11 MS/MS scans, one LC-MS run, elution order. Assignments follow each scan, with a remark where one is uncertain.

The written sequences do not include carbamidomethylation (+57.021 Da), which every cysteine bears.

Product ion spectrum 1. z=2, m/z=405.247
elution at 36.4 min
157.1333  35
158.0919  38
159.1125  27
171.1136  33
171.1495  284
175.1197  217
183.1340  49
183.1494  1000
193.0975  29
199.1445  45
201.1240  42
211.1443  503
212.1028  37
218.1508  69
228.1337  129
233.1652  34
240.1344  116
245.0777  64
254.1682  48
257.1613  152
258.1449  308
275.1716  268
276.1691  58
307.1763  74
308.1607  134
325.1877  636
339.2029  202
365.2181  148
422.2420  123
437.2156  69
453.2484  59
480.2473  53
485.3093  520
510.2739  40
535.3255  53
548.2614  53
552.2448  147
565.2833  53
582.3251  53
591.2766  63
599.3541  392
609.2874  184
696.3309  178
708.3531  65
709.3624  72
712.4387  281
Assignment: PLNPIQK
Conf.: 0.98
Assigned peaks:
y2 275.1716
y4 485.3093
y5 599.3541
y6 712.4387
b2 211.1443
b3 325.1877
b4 422.2420
b5 535.3255
y2-H2O 257.1613
y2-NH3 258.1449
y5-NH3 582.3251
b3-H2O 307.1763
b3-NH3 308.1607
a2 183.1494
NP internal 212.1028
LN internal 228.1337
PIQ internal 339.2029
NPIQ internal 453.2484

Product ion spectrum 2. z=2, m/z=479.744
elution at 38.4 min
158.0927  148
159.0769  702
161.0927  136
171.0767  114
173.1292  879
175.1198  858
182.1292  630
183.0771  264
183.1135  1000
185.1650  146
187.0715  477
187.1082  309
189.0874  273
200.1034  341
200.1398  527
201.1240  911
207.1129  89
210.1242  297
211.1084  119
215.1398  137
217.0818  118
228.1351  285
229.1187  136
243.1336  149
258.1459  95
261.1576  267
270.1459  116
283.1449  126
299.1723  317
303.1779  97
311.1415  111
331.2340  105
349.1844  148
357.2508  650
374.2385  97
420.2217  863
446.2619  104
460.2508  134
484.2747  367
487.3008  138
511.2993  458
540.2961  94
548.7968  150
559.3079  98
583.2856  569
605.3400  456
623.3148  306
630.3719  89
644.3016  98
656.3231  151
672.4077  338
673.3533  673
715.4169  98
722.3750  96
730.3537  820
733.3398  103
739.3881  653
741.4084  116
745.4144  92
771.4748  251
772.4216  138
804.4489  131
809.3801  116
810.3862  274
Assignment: QVFYASSR selected as M+1
Conf.: 0.99
Assigned peaks:
y1 175.1198
y3 349.1844
y4 420.2217
y5 583.2856
y6 730.3537
b2 228.1351
y1-NH3 158.0927
y5-H2O++ 283.1449
b2-H2O 210.1242
b2-NH3 211.1084
a2 200.1398

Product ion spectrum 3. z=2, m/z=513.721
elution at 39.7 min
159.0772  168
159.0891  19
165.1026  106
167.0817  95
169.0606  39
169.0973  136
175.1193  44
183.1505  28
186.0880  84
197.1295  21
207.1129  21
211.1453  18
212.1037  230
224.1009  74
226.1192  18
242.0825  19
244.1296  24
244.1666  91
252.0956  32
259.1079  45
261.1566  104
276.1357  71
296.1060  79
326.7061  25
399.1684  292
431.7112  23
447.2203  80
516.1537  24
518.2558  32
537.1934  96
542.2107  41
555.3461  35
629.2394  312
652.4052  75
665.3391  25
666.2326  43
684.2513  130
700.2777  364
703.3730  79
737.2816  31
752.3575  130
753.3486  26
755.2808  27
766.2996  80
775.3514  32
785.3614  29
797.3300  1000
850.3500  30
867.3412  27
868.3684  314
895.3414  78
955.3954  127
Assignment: ASAPASGSDEL, carrying a sodium ion in place of a proton (+21.982 Da) at an undetermined site
Conf.: 0.90
Assigned peaks:
y5 542.2107
y6 629.2394
y7 700.2777
y8 797.3300
y9 868.3684
y10 955.3954
b2 159.0772
b9 766.2996
b10 895.3414
y9-H2O 850.3500
b3-H2O 212.1037
AP internal 169.0973
PASGSD[Cation:Na] internal 537.1934

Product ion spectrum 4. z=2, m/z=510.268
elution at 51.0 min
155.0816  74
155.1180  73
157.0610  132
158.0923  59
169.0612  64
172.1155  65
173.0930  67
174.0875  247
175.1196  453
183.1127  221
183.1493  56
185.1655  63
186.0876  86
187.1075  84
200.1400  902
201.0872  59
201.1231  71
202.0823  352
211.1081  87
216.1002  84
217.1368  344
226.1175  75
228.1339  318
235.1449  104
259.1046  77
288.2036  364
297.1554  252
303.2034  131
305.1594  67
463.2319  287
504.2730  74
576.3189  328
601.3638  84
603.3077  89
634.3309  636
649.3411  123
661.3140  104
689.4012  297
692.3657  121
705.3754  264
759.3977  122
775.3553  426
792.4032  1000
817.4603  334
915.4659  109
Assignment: NSGALLCGVK selected as M+1
Conf.: 0.90
Alternatives: NLSAPSQFR (0.05)
Assigned peaks, assuming the first:
y3 303.2034
y4 463.2319
y5 576.3189
y6 689.4012
y8 817.4603
b2 202.0823
b3 259.1046
a2 174.0875
SGA internal 216.1002

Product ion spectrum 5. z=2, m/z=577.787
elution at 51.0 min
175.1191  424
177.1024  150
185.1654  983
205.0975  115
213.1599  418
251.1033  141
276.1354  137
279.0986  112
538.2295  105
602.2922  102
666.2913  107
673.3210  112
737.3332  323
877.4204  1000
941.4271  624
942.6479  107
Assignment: LVGFAQM[Oxidation]TDR selected as M+1
Conf.: 0.99
Assigned peaks:
y1 175.1191
y4 538.2295
y5 666.2913
y6 737.3332
y8 941.4271
b2 213.1599
y5-CH4SO 602.2922
y8-CH4SO 877.4204
a2 185.1654
GF-CO internal 177.1024
GF internal 205.0975
GFA internal 276.1354

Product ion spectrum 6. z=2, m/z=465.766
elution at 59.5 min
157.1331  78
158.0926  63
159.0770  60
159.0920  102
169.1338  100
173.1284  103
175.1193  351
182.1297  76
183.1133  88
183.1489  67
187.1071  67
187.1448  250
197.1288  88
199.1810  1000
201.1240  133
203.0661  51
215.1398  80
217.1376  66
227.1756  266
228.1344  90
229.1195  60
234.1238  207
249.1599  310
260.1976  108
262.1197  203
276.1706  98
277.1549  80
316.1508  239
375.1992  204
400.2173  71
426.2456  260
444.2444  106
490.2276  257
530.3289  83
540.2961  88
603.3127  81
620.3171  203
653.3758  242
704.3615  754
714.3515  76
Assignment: LLTLDAER
Conf.: 0.90
Assigned peaks:
y1 175.1193
y3 375.1992
y4 490.2276
y5 603.3127
y6 704.3615
b2 227.1756
y1-NH3 158.0926
y7-H2O++ 400.2173
a2 199.1810
LT-CO internal 187.1448
LT-H2O internal 197.1288
LD-CO internal 201.1240
LT internal 215.1398
LD internal 229.1195

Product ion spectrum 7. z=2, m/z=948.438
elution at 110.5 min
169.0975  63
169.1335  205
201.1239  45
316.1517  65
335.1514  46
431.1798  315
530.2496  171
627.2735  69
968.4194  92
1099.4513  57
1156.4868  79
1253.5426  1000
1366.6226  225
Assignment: SLDDVQCEKDTSWRR selected as M+1
Conf.: 0.75
Assigned peaks:
b2 201.1239
b3 316.1517
b4 431.1798
b5 530.2496

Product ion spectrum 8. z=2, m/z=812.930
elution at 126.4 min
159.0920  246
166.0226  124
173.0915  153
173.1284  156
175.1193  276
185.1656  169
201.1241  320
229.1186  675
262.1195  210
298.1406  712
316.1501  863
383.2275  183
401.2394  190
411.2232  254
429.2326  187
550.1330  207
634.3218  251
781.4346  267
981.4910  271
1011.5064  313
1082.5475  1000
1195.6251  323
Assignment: LDSLITGSSFEDVLK selected as M+1
Conf.: 0.90
Assigned peaks:
y9 981.4910
y10 1082.5475
y11 1195.6251
b2 229.1186
b3 316.1501
b4 429.2326
b3-H2O 298.1406
b4-H2O 411.2232
a2 201.1241
a4 401.2394

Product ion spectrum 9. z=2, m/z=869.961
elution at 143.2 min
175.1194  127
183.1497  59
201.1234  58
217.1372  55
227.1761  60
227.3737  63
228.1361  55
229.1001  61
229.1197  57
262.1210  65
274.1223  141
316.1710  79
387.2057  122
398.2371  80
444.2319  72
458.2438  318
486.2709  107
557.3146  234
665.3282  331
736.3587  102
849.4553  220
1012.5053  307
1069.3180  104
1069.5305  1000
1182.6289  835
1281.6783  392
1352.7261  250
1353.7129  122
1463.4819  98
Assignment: unidentified

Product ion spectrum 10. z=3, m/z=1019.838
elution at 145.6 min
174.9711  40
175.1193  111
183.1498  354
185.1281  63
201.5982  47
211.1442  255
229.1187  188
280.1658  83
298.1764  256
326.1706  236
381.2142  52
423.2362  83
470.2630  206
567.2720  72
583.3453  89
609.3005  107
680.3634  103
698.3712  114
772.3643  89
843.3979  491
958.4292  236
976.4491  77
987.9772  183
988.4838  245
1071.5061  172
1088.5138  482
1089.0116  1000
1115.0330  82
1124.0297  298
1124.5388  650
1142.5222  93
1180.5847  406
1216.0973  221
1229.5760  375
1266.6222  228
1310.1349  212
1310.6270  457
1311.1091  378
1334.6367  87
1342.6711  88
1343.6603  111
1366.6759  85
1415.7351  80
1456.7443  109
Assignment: IDPLSTAIAPGVNTDDLLSALDAYGETFR + a sodium ion in place of a proton (+21.982 Da) (site open)
Conf.: 0.90
Assigned peaks:
y1 175.1193
y3 423.2362
y5 609.3005
y6 772.3643
y7 843.3979
y8 958.4292
y9 1071.5061
y11 1229.5760
y12 1342.6711
y20++ 1088.5138
y21++ 1124.0297
y22++ 1180.5847
y23++ 1216.0973
y24++ 1266.6222
y25++ 1310.1349
y26++ 1366.6759
b2 229.1187
b3 326.1706
b7 698.3712
y10-H2O 1124.5388
y21-H2O++ 1115.0330
b7-H2O 680.3634
a3 298.1764
PL-CO internal 183.1498
AI internal 185.1281
PL internal 211.1442
PLSTA internal 470.2630
PLSTAI internal 583.3453
y20++ 13C 1089.0116
y25++ 13C 1310.6270

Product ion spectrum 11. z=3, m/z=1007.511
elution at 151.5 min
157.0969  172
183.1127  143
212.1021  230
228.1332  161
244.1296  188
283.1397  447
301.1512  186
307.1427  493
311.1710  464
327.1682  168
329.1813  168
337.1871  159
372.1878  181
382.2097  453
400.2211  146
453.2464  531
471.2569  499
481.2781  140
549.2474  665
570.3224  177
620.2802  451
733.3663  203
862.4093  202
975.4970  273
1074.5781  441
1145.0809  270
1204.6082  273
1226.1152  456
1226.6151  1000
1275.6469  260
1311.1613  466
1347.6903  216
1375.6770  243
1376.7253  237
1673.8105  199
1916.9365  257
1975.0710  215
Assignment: VGATAAVYTSAILEYLTAEVLELAGNACK, carrying a sodium ion in place of a proton (+21.982 Da) at an undetermined site
Conf.: 0.90
Assigned peaks:
y2 307.1427
y5 549.2474
y6 620.2802
y7 733.3663
y8 862.4093
y9 975.4970
y10 1074.5781
y15 1673.8105
y22++ 1226.1152
y23++ 1275.6469
y24++ 1311.1613
b2 157.0969
b3 228.1332
b4 329.1813
b5 400.2211
b6 471.2569
b7 570.3224
b14 1347.6903
b4-H2O 311.1710
b5-H2O 382.2097
b6-H2O 453.2464
ATA internal 244.1296
GATA internal 301.1512
y22++ 13C 1226.6151

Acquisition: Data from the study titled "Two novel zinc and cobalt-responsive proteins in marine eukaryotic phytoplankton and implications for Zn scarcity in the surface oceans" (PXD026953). Cleaved with trypsin. Mass spectrometer used: Q Exactive.